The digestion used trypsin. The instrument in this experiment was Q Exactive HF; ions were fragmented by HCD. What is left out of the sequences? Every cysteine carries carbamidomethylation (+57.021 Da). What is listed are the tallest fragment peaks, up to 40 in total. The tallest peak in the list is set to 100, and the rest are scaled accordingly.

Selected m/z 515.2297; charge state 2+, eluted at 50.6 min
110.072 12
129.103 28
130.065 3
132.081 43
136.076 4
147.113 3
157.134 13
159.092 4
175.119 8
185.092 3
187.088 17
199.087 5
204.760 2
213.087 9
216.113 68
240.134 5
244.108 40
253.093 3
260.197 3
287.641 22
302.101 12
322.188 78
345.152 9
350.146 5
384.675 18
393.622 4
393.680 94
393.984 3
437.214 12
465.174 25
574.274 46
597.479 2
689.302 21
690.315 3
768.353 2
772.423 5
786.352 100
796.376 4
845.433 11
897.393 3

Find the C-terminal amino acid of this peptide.
That is arginine (R).

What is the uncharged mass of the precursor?
Subtract 1.00728 from the m/z and multiply the result by 2: 1028.445 Da.

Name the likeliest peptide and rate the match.
GWPDHDFR [very strong]

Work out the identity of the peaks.
110.07 Imm-H, 159.09 Imm-W, 175.12 y1, 185.09 internal-PD-CO, 213.09 internal-PD, 216.11 a2, 244.11 b2, 253.09 internal-DH, 287.64 y4^2, 322.19 y2, 345.15 y5^2, 350.15 internal-PDH, 384.68 y6-H2O^2, 393.68 y6^2, 437.21 y3, 465.17 internal-PDHD, 574.27 y4, 689.30 y5, 786.35 y6

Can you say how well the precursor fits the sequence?
Expected m/z 515.2305; deviation -1.5 ppm.

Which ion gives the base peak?
For m/z 786.352, the assignment is y6: the last 6 residues (PDHDFR), charge 1+.

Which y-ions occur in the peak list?
y1, y2, y3, y4, y5 and y6.